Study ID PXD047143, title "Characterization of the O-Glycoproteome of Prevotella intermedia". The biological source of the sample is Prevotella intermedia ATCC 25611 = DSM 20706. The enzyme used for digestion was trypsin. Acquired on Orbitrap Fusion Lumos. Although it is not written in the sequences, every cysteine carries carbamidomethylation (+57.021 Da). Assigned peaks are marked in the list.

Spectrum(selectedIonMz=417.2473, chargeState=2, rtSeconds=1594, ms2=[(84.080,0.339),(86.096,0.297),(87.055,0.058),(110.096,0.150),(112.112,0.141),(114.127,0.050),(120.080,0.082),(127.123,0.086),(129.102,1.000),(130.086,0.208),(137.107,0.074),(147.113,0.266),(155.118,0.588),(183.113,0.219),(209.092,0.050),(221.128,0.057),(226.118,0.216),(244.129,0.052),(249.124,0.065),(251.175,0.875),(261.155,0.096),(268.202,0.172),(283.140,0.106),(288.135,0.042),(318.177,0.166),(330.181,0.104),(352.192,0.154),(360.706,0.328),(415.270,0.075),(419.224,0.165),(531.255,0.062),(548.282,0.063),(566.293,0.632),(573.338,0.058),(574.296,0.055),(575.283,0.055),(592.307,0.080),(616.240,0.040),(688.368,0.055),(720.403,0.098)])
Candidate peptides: unidentified